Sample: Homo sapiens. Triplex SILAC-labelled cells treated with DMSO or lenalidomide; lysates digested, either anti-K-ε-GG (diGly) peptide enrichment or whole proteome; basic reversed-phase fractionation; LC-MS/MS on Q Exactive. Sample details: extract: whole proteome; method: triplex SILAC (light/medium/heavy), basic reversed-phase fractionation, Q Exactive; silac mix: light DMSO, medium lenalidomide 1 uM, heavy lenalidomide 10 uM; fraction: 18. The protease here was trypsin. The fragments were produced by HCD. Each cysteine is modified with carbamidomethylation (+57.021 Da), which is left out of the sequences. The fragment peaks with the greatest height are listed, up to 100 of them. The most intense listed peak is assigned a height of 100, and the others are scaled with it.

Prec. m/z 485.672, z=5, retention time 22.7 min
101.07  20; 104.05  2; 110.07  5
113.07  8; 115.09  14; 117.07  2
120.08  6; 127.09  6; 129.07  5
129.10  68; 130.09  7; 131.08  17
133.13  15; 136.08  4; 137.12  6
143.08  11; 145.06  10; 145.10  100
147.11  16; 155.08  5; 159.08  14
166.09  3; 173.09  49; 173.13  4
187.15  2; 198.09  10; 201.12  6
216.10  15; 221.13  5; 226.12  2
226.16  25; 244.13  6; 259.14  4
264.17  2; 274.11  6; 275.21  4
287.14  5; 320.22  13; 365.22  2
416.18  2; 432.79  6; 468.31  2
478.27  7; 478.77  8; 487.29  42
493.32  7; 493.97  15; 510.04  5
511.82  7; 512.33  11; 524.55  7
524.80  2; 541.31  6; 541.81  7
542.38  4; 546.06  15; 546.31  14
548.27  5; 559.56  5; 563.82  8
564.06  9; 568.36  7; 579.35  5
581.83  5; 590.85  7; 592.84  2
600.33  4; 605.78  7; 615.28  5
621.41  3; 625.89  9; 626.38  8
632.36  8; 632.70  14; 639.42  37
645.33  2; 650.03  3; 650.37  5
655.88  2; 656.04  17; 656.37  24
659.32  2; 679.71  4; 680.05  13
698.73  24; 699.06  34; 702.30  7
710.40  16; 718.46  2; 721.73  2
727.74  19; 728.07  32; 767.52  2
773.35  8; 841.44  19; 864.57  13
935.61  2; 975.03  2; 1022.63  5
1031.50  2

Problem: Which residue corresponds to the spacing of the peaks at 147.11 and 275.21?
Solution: The residue matching the gap of 128.10 is lysine (K), residue mass 128.09.

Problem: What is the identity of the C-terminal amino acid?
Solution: K, that is, lysine.

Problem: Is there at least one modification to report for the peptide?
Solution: No reportable modification.

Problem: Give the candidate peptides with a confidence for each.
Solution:
1. TAASGAAGDKDTKDISAPKPGPLKK 0.99

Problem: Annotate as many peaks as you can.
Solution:
ion	m/z
a2	145.10
y1-H2O	129.10
b2	173.09
y6	639.42
y21^3+i	699.06
y22^3+i	728.07
y19^3+i	656.37
y21^3	698.73
y22^3	727.74
y19^3	656.04
y1	147.11
y14^3	493.97
internal ASG	216.10
y18^3+i	632.70
y8	864.57
y6^2	320.22
internal ASG-H2O	198.09
y12^2	625.89
y18^3	632.36
b9	702.30
y1-NH3	130.09
y11^2	568.36
internal PGPLK	493.32
y10^2	511.82
y8^2	432.79
b3	244.13
b2-H2O	155.08
internal AASG	287.14
y20^3	679.71
y2	275.21
internal PGPL	365.22
y7	767.52
b3-H2O	226.12
internal GDKD	416.18
y9	935.61
y9^2	468.31

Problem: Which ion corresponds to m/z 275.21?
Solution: Ion: y2. m/z: 275.21. Corresponds to the last 2 residues (KK), charge 1+.

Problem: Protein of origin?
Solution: Cytoskeleton-associated protein 5 (CKAP5, Q14008), residues 521 to 545.

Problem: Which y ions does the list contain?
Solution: y1, y2, y6, y7, y8, y9, y10, y11, y12, y14, y18, y19, y20, y21 and y22.